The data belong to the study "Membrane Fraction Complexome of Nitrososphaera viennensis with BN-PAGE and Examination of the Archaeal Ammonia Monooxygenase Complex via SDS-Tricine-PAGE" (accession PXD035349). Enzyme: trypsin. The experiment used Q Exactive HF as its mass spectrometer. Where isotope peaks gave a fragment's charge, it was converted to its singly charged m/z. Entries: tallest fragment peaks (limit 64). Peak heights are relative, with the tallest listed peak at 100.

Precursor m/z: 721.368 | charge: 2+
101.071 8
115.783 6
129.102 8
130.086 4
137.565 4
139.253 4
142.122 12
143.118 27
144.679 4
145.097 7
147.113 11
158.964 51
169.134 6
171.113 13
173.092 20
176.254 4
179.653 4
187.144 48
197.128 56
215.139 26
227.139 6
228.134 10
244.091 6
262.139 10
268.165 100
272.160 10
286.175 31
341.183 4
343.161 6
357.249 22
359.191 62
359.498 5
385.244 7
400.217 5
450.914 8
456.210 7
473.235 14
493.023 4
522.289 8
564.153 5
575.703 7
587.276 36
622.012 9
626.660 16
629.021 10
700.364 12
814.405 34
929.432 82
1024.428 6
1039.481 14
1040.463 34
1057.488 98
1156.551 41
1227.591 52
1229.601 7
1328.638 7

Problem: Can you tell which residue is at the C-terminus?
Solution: That is lysine (K).

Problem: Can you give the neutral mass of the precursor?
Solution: The m/z less the proton mass (1.00728), all multiplied by 2, is 1440.721 Da.

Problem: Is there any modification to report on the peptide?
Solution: No, nothing to report.

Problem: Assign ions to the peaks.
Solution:
147.113	y1
262.139	y2
359.191	y3
473.235	y4
587.276	y5
700.364	y6
814.405	y7
929.432	y8
1057.488	y9
1156.551	y10
1227.591	y11
1328.638	y12
215.139	b2
286.175	b3
385.244	b4
129.102	y1-H2O
130.086	y1-NH3
341.183	y3-H2O
456.210	y4-NH3
1039.481	y9-H2O
1040.463	y9-NH3
197.128	b2-H2O
268.165	b3-H2O
187.144	a2
357.249	a4
143.118	int(AV-CO)
145.097	int(TA-CO)
171.113	int(AV)
173.092	int(TA)
228.134	int(VQ)
244.091	int(QD)
272.160	int(TAV)
343.161	int(VQD)
400.217	int(TAVQ)
101.071	Q immonium

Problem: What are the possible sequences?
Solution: ITAVQDNLNNPDK
Assignment confidence: 0.99